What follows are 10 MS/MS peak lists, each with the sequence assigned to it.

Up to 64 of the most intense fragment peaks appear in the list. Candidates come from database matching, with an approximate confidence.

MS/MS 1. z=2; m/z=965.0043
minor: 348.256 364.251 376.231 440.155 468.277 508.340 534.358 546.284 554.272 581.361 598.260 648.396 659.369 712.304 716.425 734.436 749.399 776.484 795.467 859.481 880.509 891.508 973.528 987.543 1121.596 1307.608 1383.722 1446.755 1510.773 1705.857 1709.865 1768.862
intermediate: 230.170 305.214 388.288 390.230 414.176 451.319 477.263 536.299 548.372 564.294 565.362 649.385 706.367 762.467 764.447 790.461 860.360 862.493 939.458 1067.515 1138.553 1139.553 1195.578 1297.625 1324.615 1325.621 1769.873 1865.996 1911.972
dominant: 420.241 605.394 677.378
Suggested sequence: [+304.2071]-DGSLIC[+45.9877]QAGEPGK[+304.2071]
How sure: 0.90
Lower-ranked matches: none in contention
Explained peaks:
305.214,tag ion
420.241,b1
451.319,y1
477.263,b2
508.340,y2
536.299,a3
546.284,b3-H2O
564.294,b3
605.394,y3
649.385,a4
659.369,b4-H2O
677.378,b4
716.425,y4-H2O
734.436,y4
762.467,a5
790.461,b5
862.493,y6
939.458,b6
973.528,y7-NH3
1067.515,b7
1138.553,b8
1139.553,y8
1195.578,b9
1324.615,b10

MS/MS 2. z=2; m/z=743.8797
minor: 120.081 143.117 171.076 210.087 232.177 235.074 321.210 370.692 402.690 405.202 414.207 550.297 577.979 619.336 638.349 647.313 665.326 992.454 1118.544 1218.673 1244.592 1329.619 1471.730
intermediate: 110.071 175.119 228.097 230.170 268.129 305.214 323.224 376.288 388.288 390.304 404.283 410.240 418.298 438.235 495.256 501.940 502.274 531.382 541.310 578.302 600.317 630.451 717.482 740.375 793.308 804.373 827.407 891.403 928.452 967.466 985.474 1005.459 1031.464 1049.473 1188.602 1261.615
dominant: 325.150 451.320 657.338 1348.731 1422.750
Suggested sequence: [+304.2071]-LLVSM[+15.9949]C[+45.9877]QGNR
How sure: 0.90
Lower-ranked matches: none in contention
Explained peaks:
175.119,y1
305.214,tag ion
390.304,a1
418.298,b1
531.382,b2
630.451,b3
717.482,b4
793.308,y7-CH4SO
1005.459,y9-CH4SO

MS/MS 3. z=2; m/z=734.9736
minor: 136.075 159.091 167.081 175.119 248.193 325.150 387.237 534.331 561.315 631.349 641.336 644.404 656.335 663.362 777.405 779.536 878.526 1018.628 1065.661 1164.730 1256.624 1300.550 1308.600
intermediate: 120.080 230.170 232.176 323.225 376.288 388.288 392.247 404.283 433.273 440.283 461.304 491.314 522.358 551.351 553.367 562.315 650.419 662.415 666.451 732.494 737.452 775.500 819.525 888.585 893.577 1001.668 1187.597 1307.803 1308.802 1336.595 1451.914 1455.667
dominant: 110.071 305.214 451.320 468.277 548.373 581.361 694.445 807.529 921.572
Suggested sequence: [TMTpro]-YLLLNPK[TMTpro]
How sure: 0.99
Lower-ranked matches: none in contention
Explained peaks:
136.075,Y immonium
305.214,tag ion
440.283,a1
451.320,y1
468.277,b1
548.373,y2
553.367,a2
581.361,b2
644.404,y3-H2O
662.415,y3
666.451,a3
694.445,b3
775.500,y4
779.536,a4
807.529,b4
888.585,y5
893.577,a5
921.572,b5
1001.668,y6
1018.628,b6

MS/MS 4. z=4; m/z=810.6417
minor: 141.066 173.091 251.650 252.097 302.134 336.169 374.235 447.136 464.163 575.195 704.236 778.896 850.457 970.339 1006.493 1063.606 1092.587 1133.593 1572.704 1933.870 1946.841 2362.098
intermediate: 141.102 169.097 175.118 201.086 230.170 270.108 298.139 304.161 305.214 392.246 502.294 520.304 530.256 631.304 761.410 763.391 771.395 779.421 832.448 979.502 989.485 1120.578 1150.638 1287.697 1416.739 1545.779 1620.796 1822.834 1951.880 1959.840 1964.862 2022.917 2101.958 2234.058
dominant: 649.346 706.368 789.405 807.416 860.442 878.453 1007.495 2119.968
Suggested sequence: [+304.2071]-SQEGTAEIPAEC[+45.9877]QEEHSK[+304.2071]TPEER
How sure: 0.90
Lower-ranked matches: none in contention
Explained peaks:
141.102,int PA-CO
169.097,int PA
173.091,int TA
175.118,y1
201.086,int AE
298.139,int PAE
302.134,int TAE
304.161,y2
305.214,tag ion
392.246,b1
447.136,int PAEC[+45.9877]
502.294,b2-H2O
520.304,b2
530.256,y4
575.195,int PAEC[+45.9877]Q
631.304,y5
649.346,b3
704.236,int PAEC[+45.9877]QE
706.368,b4
779.421,a5
789.405,b5-H2O
807.416,b5
850.457,a6
860.442,b6-H2O
878.453,b6
979.502,a7
989.485,b7-H2O
1007.495,b7
1063.606,y6
1092.587,a8
1120.578,b8
1150.638,y7
1287.697,y8
1416.739,y9
1545.779,y10
1822.834,y12
1933.870,y13-H2O
1951.880,y13
2022.917,y14
2101.958,y15-H2O
2119.968,y15
2362.098,y17

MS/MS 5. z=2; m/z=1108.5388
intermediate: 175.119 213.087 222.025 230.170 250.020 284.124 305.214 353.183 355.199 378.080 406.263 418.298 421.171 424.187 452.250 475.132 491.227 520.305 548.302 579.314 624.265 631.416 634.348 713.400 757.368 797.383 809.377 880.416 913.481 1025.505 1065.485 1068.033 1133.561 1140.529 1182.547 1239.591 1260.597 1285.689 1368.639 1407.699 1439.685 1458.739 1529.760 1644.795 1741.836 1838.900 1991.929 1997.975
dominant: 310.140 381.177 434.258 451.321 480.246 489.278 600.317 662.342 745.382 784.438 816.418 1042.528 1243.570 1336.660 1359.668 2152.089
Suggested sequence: [+304.2071]-ENNM[+15.9949]APYYEALC[+45.9877]K[+304.2071]
How sure: 0.90
Lower-ranked matches: none in contention
Explained peaks:
305.214,tag ion
406.263,a1
424.187,int PYY
434.258,b1
451.321,y1
520.305,a2
548.302,b2
600.317,y2
624.265,int PYYEA
634.348,a3
662.342,b3
713.400,y3
745.382,b4-CH4SO
784.438,y4
809.377,b4
816.418,b5-CH4SO
880.416,b5
913.481,y5
1140.529,b7
1239.591,b8-CH4SO
1336.660,y8
1368.639,b9-CH4SO
1407.699,y9
1439.685,b10-CH4SO

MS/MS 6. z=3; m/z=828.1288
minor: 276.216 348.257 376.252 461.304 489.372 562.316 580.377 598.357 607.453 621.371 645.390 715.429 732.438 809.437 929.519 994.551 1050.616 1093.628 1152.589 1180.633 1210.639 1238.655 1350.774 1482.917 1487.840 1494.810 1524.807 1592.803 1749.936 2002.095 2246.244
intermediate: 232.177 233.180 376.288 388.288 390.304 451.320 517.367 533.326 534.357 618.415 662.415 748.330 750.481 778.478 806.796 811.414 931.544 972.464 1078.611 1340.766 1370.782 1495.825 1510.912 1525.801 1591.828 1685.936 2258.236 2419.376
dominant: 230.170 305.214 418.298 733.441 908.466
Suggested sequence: [+304.2071]-LVTDPTFK[+304.2071]PC[+45.9877]QM[+15.9949]K[+304.2071]
How sure: 0.90
Lower-ranked matches: none in contention
Explained peaks:
305.214,tag ion
390.304,a1
418.298,b1
451.320,y1
489.372,a2
517.367,b2
534.357,y2-CH4SO
580.377,int FK[+304.2071]
598.357,y2
618.415,b3
662.415,y3-CH4SO
715.429,b4-H2O
733.441,b4
778.478,int PTFK[+304.2071]
806.796,p-CH4SO^3+
811.414,y4-CH4SO
908.466,y5-CH4SO
931.544,b6
972.464,y5
1050.616,a7
1078.611,b7
1340.766,y6-CH4SO
1482.917,a8
1487.840,y7-CH4SO
1510.912,b8
1685.936,y9-CH4SO
1749.936,y9

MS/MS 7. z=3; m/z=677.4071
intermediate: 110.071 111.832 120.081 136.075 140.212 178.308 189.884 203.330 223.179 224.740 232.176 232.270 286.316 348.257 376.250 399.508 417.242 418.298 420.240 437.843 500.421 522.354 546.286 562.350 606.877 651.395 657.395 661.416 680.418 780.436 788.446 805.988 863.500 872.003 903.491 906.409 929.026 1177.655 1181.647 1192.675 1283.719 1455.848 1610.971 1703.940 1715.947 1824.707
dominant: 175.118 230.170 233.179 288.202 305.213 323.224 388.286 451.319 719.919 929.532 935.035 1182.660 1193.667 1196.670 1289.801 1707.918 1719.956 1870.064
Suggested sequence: [TMTpro]-DK[TMTpro]AK[TMTpro]EEELR
How sure: 0.90
Lower-ranked matches: none in contention
Explained peaks:
175.118,y1
288.202,y2
305.213,tag ion
417.242,y3
420.240,b1
546.286,y4
805.988,y8^2+
863.500,b7-NH3^2+
872.003,b7^2+
1610.971,y8

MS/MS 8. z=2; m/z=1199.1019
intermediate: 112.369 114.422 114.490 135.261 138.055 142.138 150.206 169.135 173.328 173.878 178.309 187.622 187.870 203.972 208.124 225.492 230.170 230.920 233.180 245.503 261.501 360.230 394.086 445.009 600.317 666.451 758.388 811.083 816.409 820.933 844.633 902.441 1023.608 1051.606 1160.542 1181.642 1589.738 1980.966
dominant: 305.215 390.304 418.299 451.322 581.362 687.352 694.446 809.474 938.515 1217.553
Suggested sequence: [+304.2071]-LYLDELEGSGNSGASC[+45.9877]K[+304.2071]
How sure: 0.90
Lower-ranked matches: none in contention
Explained peaks:
305.215,tag ion
390.304,a1
418.299,b1
451.322,y1
581.362,b2
600.317,y2
666.451,a3
687.352,y3
694.446,b3
758.388,y4
809.474,b4
902.441,y6
938.515,b5
1023.608,a6
1051.606,b6
1160.542,y9
1217.553,y10

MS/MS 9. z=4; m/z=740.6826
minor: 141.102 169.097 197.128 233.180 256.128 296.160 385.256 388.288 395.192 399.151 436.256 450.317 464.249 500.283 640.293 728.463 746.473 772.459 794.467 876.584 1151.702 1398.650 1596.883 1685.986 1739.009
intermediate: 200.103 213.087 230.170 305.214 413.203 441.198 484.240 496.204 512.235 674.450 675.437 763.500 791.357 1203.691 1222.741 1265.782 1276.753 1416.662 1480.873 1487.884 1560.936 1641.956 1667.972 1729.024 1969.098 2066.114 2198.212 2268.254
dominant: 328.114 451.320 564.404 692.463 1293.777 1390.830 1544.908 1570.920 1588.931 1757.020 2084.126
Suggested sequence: [TMTpro]-K[TMTpro]REEAAPPTPAPDDLAQLK[TMTpro]
How sure: 0.99
Lower-ranked matches: none in contention
Explained peaks:
141.102,int AP-CO
169.097,int AP
200.103,int AQ
213.087,int PD
296.160,int PPT
305.214,tag ion
328.114,int PDD
399.151,int APDD
441.198,int PDDL
451.320,y1
464.249,int PPTPA
496.204,int PAPDD
512.235,int PDDLA
564.404,y2
640.293,int PDDLAQ
674.450,y3-H2O
675.437,y3-NH3
692.463,y3
746.473,y4-NH3
763.500,y4
876.584,y5
1151.702,b4
1203.691,y8
1222.741,b5
1265.782,a6
1276.753,b6-NH3
1293.777,b6
1390.830,b7
1487.884,b8
1560.936,a9
1570.920,b9-H2O
1588.931,b9
1667.972,b10-H2O
1685.986,b10
1729.024,a11
1739.009,b11-H2O
1757.020,b11
1969.098,b13
2066.114,b14-H2O
2084.126,b14
2268.254,b16

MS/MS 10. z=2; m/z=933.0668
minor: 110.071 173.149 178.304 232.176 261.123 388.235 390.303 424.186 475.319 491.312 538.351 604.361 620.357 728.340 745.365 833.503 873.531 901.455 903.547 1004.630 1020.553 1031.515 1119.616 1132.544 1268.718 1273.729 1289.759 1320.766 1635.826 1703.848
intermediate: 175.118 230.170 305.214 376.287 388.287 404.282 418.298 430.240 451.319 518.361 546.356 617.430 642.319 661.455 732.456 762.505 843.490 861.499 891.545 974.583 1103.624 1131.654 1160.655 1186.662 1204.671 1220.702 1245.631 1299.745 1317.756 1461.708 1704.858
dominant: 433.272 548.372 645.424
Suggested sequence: [TMTpro]-QLVSELETLPK[TMTpro]
How sure: 0.99
Lower-ranked matches: none in contention
Explained peaks:
305.214,tag ion
433.272,b1
451.319,y1
518.361,a2
546.356,b2
548.372,y2
617.430,a3
645.424,b3
661.455,y3
732.456,b4
762.505,y4
833.503,a5
843.490,b5-H2O
861.499,b5
873.531,y5-H2O
891.545,y5
974.583,b6
1004.630,y6
1103.624,b7
1186.662,b8-H2O
1204.671,b8
1220.702,y8
1289.759,a9
1299.745,b9-H2O
1317.756,b9

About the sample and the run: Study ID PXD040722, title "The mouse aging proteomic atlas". The sample was sourced from Mus musculus. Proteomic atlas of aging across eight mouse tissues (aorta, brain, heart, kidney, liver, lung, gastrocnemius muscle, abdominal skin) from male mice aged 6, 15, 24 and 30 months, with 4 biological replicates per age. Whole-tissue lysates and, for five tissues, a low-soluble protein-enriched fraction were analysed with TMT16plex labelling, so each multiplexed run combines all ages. Protease: trypsin. The instrument used was Orbitrap Fusion Lumos.